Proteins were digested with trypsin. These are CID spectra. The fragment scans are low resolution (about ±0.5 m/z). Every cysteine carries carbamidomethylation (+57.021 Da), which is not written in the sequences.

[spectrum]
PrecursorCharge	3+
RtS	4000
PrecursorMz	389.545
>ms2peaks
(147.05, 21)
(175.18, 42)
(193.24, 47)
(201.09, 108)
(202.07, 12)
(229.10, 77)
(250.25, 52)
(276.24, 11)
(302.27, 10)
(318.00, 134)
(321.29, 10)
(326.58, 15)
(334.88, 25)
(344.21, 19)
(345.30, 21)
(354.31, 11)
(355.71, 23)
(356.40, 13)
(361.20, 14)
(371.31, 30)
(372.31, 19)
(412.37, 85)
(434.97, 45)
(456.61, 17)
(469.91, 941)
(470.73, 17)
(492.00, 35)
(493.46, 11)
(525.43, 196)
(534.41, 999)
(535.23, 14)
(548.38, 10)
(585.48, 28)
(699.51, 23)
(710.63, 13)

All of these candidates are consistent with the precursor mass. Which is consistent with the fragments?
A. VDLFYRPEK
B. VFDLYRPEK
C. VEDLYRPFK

Answer: C
Ion types: b and y; matched: 3 for A, 3 for B and 8 for C.

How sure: 0.99
Identified fragments: 147.05 (y1), 201.09 (a2), 355.71 (y5^2+), 412.37 (y6^2+), 469.91 (y7^2+), 525.43 (y8-H2O^2+), 534.41 (y8^2+)